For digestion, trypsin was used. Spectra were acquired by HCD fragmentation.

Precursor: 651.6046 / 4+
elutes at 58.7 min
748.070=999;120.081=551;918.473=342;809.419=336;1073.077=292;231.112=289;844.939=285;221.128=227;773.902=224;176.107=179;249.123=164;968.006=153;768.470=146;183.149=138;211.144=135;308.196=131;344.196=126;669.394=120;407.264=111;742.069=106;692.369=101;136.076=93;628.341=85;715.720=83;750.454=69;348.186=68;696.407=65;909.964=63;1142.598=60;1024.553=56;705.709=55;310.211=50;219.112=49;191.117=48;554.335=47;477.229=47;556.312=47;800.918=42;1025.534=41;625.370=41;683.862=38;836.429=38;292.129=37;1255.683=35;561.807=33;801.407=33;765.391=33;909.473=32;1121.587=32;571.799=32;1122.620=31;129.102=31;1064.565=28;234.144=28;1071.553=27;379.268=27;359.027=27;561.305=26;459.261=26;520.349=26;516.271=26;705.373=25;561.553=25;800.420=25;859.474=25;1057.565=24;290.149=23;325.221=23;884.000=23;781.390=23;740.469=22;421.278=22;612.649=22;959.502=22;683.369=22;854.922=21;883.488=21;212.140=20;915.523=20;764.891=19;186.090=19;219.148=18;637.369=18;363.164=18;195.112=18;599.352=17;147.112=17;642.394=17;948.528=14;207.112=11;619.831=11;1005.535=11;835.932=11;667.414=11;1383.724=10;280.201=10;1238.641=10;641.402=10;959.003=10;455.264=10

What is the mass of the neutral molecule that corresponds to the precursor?
2602.389 Da, found by subtracting 1.00728 from the m/z and multiplying the difference by 4.

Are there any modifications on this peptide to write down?
No modification to report.

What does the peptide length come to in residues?
22 residues in total.

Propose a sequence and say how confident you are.
FTLPPLVFAAYQLAFRYKENSK [99%]

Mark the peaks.
y19+++ (748.070), immonium F (120.081), y15++ (918.473), y13++ (809.419), y18++ (1073.077), b2-H2O (231.112), y14++ (844.939), a2 (221.128), y12++ (773.902), b2 (249.123), y16++ (968.006), b7 (768.470), int LP-CO (183.149), int LP (211.144), int LPP (308.196), b3-H2O (344.196), b6 (669.394), int PPLV (407.264), y11++ (692.369), immonium Y (136.076), y10++ (628.341), y18+++ (715.720), b7-H2O (750.454), y3 (348.186), y15-NH3++ (909.964), y9 (1142.598), y17++ (1024.553), int PLV (310.211), int FA (219.112), int FA-CO (191.117), int PPLVF (554.335), y4 (477.229), b5 (556.312), y13-H2O++ isotope (800.918), int PPLVFA (625.370), y11-NH3++ (683.862), y14-NH3++ (836.429), int YQ (292.129), y10 (1255.683), y19++++ 2nd isotope (561.807), y12-NH3++ (765.391), y15-H2O++ (909.473), y9++ (571.799), y1-H2O (129.102), y18-NH3++ (1064.565), y2 (234.144), y8 (1071.553), y19++++ (561.305), b4 (459.261), y12+++ (516.271), y19++++ isotope (561.553), y13-H2O++ (800.420), int FAA (290.149), a7 (740.469), int LPPL (421.278), y15+++ (612.649), y16-NH3++ (959.502), y17+++ (683.369), b8 (915.523), y12-H2O++ (764.891), int AYQ (363.164), int PP (195.112), int PLVFAA (599.352), y1 (147.112), y10-NH3++ (619.831), y14-H2O++ (835.932), y11 (1383.724), y10-NH3 (1238.641), a6 (641.402), y16-H2O++ (959.003)